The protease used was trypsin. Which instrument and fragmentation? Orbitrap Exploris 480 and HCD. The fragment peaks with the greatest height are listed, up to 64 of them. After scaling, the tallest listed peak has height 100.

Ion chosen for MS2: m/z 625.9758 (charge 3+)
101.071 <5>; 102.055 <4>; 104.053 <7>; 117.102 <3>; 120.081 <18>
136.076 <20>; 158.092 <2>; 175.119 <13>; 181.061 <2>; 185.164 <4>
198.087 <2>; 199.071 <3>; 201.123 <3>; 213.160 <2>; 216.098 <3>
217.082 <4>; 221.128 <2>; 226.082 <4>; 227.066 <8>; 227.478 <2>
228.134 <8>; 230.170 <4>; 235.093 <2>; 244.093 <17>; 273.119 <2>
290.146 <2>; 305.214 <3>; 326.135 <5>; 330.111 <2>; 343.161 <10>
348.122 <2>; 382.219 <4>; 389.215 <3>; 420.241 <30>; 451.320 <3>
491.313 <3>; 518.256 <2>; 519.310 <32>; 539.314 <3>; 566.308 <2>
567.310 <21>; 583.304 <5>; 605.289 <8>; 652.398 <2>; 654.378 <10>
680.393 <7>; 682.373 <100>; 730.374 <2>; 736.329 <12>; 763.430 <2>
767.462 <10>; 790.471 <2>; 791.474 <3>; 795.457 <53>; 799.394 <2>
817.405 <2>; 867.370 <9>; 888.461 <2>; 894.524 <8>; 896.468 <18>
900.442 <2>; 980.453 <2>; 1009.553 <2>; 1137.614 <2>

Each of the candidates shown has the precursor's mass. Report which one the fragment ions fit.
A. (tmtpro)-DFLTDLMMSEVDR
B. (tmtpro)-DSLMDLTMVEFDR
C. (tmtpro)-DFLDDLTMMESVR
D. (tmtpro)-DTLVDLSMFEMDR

A

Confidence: high, 99%
Assignments: 102.055 (imm E); 104.053 (imm M); 120.081 (imm F); 158.092 (y1-NH3+); 175.119 (y1+); 273.119 (y2-NH3+); 290.146 (y2+); 305.214 (tag ion); 330.111 (int MSE-H2O); 348.122 (int MSE); 389.215 (y3+); 420.241 (b1+); 518.256 (y4+); 539.314 (a2+); 567.310 (b2+); 605.289 (y5+); 652.398 (a3+); 680.393 (b3+); 736.329 (y6+); 763.430 (b4-H2O+); 867.370 (y7+); 896.468 (b5+); 980.453 (y8+); 1009.553 (b6+)